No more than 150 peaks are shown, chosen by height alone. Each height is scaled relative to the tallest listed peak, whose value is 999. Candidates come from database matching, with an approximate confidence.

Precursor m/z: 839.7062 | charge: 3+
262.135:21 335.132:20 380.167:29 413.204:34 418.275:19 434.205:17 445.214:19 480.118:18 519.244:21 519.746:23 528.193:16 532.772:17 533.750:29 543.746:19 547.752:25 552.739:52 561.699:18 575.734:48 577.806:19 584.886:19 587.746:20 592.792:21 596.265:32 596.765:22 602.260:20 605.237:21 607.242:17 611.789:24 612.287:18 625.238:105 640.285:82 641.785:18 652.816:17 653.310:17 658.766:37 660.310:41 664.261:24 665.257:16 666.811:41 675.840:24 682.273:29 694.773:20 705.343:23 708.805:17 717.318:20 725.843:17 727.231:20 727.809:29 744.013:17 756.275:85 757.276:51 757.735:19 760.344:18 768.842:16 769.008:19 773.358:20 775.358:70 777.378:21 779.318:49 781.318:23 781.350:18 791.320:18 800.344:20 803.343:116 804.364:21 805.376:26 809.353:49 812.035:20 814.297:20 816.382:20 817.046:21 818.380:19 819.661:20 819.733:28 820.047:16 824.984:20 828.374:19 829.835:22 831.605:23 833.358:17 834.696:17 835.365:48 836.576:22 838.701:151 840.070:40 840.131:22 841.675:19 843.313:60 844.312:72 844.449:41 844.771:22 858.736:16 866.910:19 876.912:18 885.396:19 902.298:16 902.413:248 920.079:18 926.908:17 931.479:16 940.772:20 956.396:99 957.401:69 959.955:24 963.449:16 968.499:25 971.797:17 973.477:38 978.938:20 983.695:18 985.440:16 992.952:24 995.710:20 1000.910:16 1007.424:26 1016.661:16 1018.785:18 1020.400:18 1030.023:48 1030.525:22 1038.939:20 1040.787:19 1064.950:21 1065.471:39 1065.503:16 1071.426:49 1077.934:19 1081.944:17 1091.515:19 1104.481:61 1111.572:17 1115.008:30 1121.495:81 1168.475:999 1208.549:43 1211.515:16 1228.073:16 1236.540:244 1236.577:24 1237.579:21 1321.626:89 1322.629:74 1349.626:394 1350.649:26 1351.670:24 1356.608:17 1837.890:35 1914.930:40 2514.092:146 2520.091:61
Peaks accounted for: 625.238 [y5], 756.275 [y6 +M], 843.313 [y7 +S], 956.396 [y8 +L], 1071.426 [y9 +D], 1168.475 [y10 +P], 640.285 [b6], 803.343 [b7 +Y], 902.413 [b8 +V], 1065.471 [b9 +Y], 1236.540 [b11 +GN], 1349.626 [b12 +L], 781.350 [b14 2+ +PD], 779.318 [y7-CH4SO], 1007.424 [y9-CH4SO], 575.734 [y10-H2O 2+], 885.396 [b8-NH3], 1104.481 [b10-H2O], 612.287 [a6], 1208.549 [a11], 1321.626 [a12], 335.132 [internal NGY], 413.204 [internal PDLS], 757.276 [y6 isotope], 957.401 [y8 isotope], 1322.629 [a12 isotope]
Potential peptides:
* MHSINGYVYGNLPDLSMC(cam)M(ox)GNK - 95%
Formula: C106H165N29O34S4; Mass error: +0.4 ppm; Backbone bonds with an ion: 11 of 21; Neutral mass: 2516.097 Da; Residues whose order the peaks leave open: M1-G6, G10-N11, C18-K22

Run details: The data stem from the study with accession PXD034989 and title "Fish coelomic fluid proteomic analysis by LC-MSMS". The proteins had been digested by trypsin. The data come from timsTOF Pro.